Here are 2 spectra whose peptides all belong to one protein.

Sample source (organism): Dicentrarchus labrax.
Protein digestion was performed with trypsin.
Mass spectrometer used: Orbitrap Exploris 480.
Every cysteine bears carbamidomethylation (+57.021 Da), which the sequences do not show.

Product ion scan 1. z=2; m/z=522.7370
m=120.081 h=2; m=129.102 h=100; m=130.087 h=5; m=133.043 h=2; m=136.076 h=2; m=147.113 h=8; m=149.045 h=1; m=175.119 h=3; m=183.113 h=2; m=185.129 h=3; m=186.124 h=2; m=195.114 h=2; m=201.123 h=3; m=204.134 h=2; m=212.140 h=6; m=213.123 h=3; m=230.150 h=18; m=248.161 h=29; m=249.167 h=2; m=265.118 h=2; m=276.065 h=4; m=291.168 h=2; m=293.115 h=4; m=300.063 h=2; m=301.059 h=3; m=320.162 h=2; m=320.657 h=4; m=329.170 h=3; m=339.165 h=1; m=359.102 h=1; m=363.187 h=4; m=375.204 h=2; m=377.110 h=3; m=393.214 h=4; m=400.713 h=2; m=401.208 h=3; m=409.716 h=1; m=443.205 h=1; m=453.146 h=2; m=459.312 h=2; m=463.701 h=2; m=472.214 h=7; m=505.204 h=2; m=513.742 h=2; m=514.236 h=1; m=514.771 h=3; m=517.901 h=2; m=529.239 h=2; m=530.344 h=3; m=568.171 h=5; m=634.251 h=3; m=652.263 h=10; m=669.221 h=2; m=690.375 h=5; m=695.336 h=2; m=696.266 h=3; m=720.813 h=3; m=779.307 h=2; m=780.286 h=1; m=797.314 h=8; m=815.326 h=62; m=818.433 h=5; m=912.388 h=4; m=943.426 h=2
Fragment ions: 147.11 [y1]; 248.16 [y2]; 363.19 [y3]; 652.26 [y5]; 815.33 [y6]; 943.43 [y7]; 472.21 [y7++]; 230.15 [b2]; 393.21 [b3]; 797.31 [b6]; 129.10 [y1-H2O]; 130.09 [y1-NH3]; 505.20 [y4-H2O]; 634.25 [y5-H2O]; 463.70 [y7-NH3++]; 212.14 [b2-H2O]; 213.12 [b2-NH3]; 375.20 [b3-H2O]; 779.31 [b6-H2O]; 780.29 [b6-NH3]; 265.12 [internal YE-CO]; 276.07 [internal CD]; 293.12 [internal YE]; 359.10 [internal CDT-H2O]; 377.11 [internal CDT]; 453.15 [internal YEC]; 568.17 [internal YECD]; 133.04 [immonium C(cam)]; 136.08 [immonium Y]
Likeliest peptide: TKYECDTK
How sure: 99%

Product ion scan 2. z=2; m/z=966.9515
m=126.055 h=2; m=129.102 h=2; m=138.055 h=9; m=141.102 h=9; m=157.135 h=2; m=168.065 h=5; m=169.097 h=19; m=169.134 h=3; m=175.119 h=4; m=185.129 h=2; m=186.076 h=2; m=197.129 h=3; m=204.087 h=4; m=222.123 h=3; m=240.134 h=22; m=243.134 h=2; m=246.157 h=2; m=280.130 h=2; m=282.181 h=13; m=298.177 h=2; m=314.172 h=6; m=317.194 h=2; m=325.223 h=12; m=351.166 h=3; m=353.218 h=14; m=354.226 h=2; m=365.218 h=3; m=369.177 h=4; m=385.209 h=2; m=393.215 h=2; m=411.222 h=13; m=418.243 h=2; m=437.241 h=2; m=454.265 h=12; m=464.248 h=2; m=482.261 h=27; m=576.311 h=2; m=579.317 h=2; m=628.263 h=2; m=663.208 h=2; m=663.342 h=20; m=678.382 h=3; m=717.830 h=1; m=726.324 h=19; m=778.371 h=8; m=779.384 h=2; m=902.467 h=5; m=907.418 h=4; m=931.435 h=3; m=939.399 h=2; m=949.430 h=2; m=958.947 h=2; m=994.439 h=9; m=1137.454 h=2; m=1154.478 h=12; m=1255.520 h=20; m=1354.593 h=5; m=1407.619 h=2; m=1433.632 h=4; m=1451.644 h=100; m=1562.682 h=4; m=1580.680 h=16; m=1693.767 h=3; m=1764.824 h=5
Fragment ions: 175.12 [y1]; 246.16 [y2]; 317.19 [y3]; 418.24 [y4]; 576.31 [y6]; 663.34 [y7]; 778.37 [y8]; 907.42 [y9]; 994.44 [y10]; 1154.48 [y11]; 1255.52 [y12]; 628.26 [y12++]; 1354.59 [y13]; 1451.64 [y14]; 726.32 [y14++]; 1580.68 [y15]; 1693.77 [y16]; 1764.82 [y17]; 931.44 [y18++]; 169.10 [b2]; 240.13 [b3]; 353.22 [b4]; 482.26 [b5]; 579.32 [b6]; 678.38 [b7]; 1137.45 [y11-NH3]; 1433.63 [y14-H2O]; 1562.68 [y15-H2O]; 222.12 [b3-H2O]; 464.25 [b5-H2O]; 141.10 [a2]; 325.22 [a4]; 454.27 [a5]; 157.14 [internal AL-CO]; 169.13 [internal PV-CO]; 185.13 [internal AL]; 197.13 [internal PV]; 243.13 [internal LE]; 282.18 [internal PAL]; 298.18 [internal PVT]; 314.17 [internal ALE]; 411.22 [internal PALE]
Likeliest peptide: APALEPVTCSEDSSATAAR
How sure: 99%

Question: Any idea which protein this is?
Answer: Cystatin fetuin-A-type domain-containing protein (ahsg1, A0A8P4FWC9).

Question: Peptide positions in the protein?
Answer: APALEPVTCSEDSSATAAR (20-38), TKYECDTK (123-130).

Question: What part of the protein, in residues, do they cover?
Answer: The peptides include 27 of the 391 residues of the protein (7%).